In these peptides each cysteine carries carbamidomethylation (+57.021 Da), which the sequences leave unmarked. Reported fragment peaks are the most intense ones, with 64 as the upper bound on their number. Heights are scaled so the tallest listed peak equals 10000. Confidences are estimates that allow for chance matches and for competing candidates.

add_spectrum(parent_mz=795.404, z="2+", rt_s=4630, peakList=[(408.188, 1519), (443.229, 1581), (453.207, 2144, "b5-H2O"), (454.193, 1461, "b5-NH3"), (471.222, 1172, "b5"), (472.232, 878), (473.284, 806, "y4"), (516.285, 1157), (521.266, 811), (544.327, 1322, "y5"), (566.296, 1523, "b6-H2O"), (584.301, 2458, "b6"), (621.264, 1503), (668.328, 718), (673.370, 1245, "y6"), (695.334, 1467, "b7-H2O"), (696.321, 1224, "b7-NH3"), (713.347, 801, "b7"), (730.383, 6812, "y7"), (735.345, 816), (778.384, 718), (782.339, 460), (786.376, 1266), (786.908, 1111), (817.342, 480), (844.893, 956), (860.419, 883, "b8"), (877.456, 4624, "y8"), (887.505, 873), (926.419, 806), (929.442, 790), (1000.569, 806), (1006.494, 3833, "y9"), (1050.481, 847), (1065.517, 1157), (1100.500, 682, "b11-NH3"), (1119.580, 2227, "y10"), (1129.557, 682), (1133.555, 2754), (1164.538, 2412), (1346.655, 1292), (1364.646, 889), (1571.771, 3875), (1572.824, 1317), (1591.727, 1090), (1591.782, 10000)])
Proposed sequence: EGGNILEFGEALNAR
Conf.: 99%
Could also be: none in contention
Modifications: none
Calculated mass: 1588.7845 Da
Bond coverage: 7 of 14
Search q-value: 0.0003

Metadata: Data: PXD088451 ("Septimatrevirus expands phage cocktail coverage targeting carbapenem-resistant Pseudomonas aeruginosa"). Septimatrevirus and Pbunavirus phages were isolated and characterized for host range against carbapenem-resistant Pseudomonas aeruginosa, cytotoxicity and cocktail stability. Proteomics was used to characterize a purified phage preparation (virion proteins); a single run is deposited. Enzyme used for proteolysis: trypsin. Mass spectrometer used: timsTOF HT.